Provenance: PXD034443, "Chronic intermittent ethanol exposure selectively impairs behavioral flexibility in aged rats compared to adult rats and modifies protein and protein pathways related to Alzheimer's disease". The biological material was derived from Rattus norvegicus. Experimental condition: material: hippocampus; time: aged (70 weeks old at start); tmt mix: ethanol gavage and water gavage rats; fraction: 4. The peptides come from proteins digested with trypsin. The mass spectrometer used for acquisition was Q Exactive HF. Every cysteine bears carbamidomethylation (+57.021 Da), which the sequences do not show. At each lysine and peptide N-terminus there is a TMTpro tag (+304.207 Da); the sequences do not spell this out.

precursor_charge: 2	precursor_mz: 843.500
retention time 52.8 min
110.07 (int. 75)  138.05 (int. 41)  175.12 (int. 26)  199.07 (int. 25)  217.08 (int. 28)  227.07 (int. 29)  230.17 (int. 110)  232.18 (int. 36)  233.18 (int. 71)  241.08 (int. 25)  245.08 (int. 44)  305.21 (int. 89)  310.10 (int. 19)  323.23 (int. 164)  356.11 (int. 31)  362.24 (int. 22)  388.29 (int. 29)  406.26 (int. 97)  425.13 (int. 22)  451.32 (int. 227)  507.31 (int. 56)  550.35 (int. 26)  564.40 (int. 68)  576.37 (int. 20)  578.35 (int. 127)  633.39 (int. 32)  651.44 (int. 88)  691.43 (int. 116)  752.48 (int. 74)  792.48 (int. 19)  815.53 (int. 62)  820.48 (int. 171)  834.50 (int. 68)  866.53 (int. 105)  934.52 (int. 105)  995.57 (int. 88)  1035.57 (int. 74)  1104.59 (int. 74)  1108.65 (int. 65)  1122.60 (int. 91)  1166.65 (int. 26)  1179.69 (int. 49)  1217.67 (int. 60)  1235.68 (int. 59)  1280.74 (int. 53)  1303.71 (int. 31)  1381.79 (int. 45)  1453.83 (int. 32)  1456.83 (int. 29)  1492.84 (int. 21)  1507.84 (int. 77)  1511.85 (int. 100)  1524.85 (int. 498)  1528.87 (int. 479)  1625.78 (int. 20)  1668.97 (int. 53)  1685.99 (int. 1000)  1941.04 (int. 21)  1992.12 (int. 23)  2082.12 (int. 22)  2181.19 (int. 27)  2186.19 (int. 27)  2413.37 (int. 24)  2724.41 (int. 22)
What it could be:
#1 TTALENTSIK (confident)
PTMs: only the fixed ones
Calculated mass: 1684.9856 Da
Bonds covered: 9 of 9
Organism: Rattus norvegicus
Stretches of unproven order: none
Peak identities: 305.21 (whole tag) | 406.26 (b1) | 451.32 (y1) | 507.31 (b2) | 550.35 (a3) | 564.40 (y2) | 578.35 (b3) | 651.44 (y3) | 691.43 (b4) | 752.48 (y4) | 792.48 (a5) | 820.48 (b5) | 834.50 (prec-18^2) | 866.53 (y5) | 934.52 (b6) | 995.57 (y6) | 1035.57 (b7) | 1104.59 (b8-18) | 1108.65 (y7) | 1122.60 (b8) | 1179.69 (y8) | 1217.67 (b9-18) | 1235.68 (b9) | 1280.74 (y9) | 1685.99 (prec)